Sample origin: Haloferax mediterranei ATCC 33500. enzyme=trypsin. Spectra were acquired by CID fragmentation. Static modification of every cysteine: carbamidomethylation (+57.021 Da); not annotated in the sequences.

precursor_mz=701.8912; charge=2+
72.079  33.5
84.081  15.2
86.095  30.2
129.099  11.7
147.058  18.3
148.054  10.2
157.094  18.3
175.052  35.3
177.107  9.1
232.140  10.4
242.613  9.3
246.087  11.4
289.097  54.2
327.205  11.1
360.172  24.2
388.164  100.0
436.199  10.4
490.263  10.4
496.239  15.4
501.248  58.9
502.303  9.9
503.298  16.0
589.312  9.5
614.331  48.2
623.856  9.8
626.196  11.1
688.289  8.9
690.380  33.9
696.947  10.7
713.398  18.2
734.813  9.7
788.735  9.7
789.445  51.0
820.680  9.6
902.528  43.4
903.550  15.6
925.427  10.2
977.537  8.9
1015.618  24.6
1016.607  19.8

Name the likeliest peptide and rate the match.
1) [Carbamyl]-MNVLLVTVDSLR (fairly confident, 90%)

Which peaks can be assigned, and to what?
m/z 490.263: y4
m/z 690.380: y6
m/z 789.445: y7
m/z 902.528: y8
m/z 1015.618: y9
m/z 175.052: b1
m/z 289.097: b2
m/z 388.164: b3
m/z 501.248: b4
m/z 614.331: b5
m/z 713.398: b6
m/z 147.058: a1
m/z 360.172: a3
m/z 327.205: internal-NVL
m/z 72.079: imm V
m/z 86.095: imm L/I